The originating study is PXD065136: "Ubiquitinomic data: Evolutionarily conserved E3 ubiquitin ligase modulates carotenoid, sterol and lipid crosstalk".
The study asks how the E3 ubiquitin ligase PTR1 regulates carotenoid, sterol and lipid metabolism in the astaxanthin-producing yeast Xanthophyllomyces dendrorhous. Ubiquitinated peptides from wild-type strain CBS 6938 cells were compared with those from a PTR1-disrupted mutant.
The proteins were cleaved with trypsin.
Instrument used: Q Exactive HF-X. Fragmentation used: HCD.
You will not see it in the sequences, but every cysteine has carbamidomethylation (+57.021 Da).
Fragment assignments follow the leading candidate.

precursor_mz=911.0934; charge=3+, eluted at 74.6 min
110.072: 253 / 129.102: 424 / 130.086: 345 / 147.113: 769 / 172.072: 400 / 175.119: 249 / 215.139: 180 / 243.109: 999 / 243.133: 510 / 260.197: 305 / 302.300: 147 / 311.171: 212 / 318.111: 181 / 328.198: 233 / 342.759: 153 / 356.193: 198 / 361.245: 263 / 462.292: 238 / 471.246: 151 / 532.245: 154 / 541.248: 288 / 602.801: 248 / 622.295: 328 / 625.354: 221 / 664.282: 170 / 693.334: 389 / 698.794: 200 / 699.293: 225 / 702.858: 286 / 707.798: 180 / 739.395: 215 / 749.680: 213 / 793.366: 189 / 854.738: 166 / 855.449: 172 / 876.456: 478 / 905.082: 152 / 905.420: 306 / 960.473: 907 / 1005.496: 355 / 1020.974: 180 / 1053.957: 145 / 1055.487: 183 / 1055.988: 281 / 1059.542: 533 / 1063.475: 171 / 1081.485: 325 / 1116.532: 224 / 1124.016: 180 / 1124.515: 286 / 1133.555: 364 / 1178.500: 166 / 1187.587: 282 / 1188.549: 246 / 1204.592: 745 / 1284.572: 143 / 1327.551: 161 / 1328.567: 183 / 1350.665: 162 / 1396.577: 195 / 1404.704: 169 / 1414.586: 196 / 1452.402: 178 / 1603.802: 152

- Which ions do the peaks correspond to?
  147.113 -> y1, 260.197 -> y2, 361.245 -> y3, 462.292 -> y4, 625.354 -> y5, 739.395 -> y6, 876.456 -> y7, 1005.496 -> y8, 1133.555 -> y9, 1204.592 -> y10, 602.801 -> y10^2, 1404.704 -> y12, 702.858 -> y12^2, 1055.487 -> y19^2, 1124.016 -> y20^2, 1188.549 -> y21^2, 172.072 -> b2, 243.109 -> b3, 356.193 -> b4, 622.295 -> b6, 693.334 -> b7, 1081.485 -> b11, 541.248 -> b11^2, 1327.551 -> b13, 664.282 -> b13^2, 1414.586 -> b14, 707.798 -> b14^2, 1053.957 -> b20^2, 129.102 -> y1-H2O, 130.086 -> y1-NH3, 1116.532 -> y9-NH3, 1063.475 -> b11-H2O, 532.245 -> b11-H2O^2, 1396.577 -> b14-H2O, 698.794 -> b14-H2O^2, 699.293 -> b14-NH3^2, 1284.572 -> b24-NH3^2, 328.198 -> a4, 905.082 -> parent-H2O^3, 905.420 -> parent-NH3^3, 215.139 -> int TI, 243.133 -> int IE, 318.111 -> int AMD, 110.072 -> Imm-H, 1055.988 -> y19^2 13C, 1124.515 -> y20^2 13C

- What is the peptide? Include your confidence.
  {"GNAIEHADTTAMDSIAQEHNYTTIK": "99%"}